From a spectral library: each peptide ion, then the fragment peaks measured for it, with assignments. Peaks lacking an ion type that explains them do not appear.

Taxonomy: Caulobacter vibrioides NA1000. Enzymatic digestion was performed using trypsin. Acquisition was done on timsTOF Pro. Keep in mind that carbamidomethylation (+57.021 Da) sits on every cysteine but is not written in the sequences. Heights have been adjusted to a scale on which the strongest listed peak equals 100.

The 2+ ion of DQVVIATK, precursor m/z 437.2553
> 230.148: 29 "y2-H2O"
> 231.131: 16 "y2-NH3"
> 248.160: 30 "y2"
> 301.182: 11 "y3-H2O"
> 319.198: 100 "y3"
> 326.133: 14 "b3-NH3"
> 343.159: 37 "b3"
> 414.273: 14 "y4-H2O"
> 425.203: 12 "b4-NH3"
> 432.282: 86 "y4"
> 442.233: 20 "b4"
> 513.335: 33 "y5-H2O"
> 531.350: 69 "y5"
> 630.420: 28 "y6"
Estimated probability: 99%

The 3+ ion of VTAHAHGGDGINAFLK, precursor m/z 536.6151
> 260.198: 16 "y2"
> 300.155: 9 "b6-H2O^2"
> 310.150: 17 "TAH internal"
> 337.667: 9 "b7^2"
> 407.263: 7 "y3"
> 503.592: 12 "y15^3"
> 508.744: 11 "b11^2"
> 530.941: 9 "precursor-NH3^3"
> 565.771: 26 "b12^2"
> 592.344: 47 "y5"
> 973.505: 14 "y10-H2O"
> 991.520: 20 "y10"
> 1199.620: 27 "y12"
> 1407.729: 32 "y14"
> 1508.757: 100 "y15"
Estimated probability: 99%